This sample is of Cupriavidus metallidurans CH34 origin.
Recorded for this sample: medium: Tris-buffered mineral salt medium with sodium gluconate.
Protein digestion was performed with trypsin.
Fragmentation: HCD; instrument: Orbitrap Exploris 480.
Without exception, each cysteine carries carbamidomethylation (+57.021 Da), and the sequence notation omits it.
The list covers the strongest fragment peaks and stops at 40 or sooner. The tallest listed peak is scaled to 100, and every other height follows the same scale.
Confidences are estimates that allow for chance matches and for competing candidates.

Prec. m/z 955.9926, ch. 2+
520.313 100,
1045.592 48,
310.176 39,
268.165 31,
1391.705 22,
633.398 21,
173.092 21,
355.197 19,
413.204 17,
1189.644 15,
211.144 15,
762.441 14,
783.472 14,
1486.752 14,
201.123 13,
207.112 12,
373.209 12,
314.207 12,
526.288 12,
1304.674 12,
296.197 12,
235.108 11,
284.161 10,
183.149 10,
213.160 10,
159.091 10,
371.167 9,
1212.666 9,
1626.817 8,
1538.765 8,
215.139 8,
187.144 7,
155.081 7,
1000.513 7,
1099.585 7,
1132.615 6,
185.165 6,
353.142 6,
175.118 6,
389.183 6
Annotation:
310.18 y2 +YK
520.31 y4 +PI
633.40 y5 +L
762.44 y6 +E
1045.59 y9 +PSV
1132.62 y10 +S
1189.64 y11 +G
1304.67 y12 +D
1391.71 y13 +S
1538.77 y14 +F
173.09 b2 +AT
373.21 b4 +LS
155.08 b2-H2O
268.17 b3-H2O
355.20 b4-H2O
183.15 internal LP-CO
187.14 internal TL-CO
201.12 internal LS
207.11 internal SF-CO
211.14 internal LP
215.14 internal TL
235.11 internal SF
284.16 internal PSV
413.20 internal PSVE
526.29 internal PSVEL
First choice: ATLSFSDGSPSVELPIYK
Estimated probability: 99%
Matched intensity: 78%
Backbone bonds with an ion: 11 of 17
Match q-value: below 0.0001
From protein: Citrate synthase (gltA, Q1LKG8)
Measured neutral mass: 1909.971 Da
Order not shown by the fragments: A1-T2, L3-S4, P10-V12, P15-I16, Y17-K18